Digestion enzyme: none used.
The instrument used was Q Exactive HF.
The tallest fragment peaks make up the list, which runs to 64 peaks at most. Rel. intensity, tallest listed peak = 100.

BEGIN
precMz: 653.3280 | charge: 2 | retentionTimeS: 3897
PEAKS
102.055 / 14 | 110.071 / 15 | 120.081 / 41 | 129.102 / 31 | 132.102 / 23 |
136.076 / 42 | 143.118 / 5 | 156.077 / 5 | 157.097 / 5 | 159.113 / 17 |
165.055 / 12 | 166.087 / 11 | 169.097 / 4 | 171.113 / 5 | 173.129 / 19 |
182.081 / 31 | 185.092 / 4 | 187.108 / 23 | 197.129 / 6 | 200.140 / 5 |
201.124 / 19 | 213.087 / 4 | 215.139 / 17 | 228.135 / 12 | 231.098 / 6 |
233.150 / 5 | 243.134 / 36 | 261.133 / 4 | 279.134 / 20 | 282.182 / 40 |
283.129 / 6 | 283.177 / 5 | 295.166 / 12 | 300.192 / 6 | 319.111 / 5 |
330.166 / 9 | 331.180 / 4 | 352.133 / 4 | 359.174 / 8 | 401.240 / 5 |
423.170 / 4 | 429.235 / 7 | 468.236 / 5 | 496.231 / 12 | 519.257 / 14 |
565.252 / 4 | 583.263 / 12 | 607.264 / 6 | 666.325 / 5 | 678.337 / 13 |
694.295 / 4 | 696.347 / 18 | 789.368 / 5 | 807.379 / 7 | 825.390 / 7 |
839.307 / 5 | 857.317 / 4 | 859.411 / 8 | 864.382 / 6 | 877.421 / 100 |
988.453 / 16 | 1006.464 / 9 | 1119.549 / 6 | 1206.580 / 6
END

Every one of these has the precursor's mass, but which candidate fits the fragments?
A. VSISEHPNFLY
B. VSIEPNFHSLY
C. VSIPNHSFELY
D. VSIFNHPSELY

Answer B: VSIEPNFHSLY. How many b and y ions match? 7 for A, 11 for B, 7 for C and 8 for D.

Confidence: 99%
Ions assigned:
* 102.055 = immonium E
* 110.071 = immonium H
* 120.081 = immonium F
* 136.076 = immonium Y
* 159.113 = a2+
* 169.097 = b2-H2O+
* 173.129 = internal SI-CO
* 182.081 = y1+
* 187.108 = b2+
* 201.124 = internal SI
* 215.139 = internal IE-CO
* 243.134 = internal IE
* 282.182 = b3-H2O+
* 295.166 = y2+
* 300.192 = b3+
* 330.166 = internal SIE
* 359.174 = internal PNF
* 401.240 = a4+
* 429.235 = b4+
* 496.231 = internal PNFH
* 519.257 = y4+
* 583.263 = internal PNFHS
* 666.325 = y5+
* 696.347 = internal PNFHSL
* 859.411 = y7-H2O+
* 877.421 = y7+
* 988.453 = y8-H2O+
* 1006.464 = y8+
* 1119.549 = y9+
* 1206.580 = y10+